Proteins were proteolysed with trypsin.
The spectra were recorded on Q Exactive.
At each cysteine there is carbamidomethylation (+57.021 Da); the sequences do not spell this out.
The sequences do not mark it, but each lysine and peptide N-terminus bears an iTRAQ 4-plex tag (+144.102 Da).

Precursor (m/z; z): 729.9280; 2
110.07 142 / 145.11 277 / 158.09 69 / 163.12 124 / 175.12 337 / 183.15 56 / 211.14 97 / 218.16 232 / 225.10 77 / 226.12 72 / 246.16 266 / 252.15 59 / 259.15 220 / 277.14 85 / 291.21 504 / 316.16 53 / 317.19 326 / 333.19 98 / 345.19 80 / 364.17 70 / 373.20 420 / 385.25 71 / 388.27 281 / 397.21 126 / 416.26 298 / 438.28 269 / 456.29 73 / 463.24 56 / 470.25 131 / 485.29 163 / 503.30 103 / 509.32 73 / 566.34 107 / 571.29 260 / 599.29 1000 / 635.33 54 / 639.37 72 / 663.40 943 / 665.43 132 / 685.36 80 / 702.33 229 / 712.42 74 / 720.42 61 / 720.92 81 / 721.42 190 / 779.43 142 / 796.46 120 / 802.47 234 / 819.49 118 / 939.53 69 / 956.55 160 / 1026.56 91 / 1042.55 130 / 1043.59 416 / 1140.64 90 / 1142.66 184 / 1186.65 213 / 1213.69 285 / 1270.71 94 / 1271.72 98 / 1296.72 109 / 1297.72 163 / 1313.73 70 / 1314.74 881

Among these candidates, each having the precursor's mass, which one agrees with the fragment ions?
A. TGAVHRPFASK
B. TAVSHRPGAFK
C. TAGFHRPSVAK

Answer: B

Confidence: 90%
Fragment matches:
mz,ion
663.40,y5
291.21,y1
1043.59,y8
317.19,b2
416.26,b3
1213.69,y10
388.27,a3
145.11,whole tag
438.28,y2
246.16,b1
802.47,y6-NH3
218.16,a1
721.42,precursor-NH3²⁺
1142.66,y9
485.29,b4-H2O
956.55,y7
779.43,b6-NH3
110.07,imm(H)
796.46,b6
819.49,y6
566.34,y4
503.30,b4
1026.56,y8-NH3
720.92,precursor-H2O²⁺
225.10,internal SH
509.32,y3
226.12,internal PGA
939.53,y7-NH3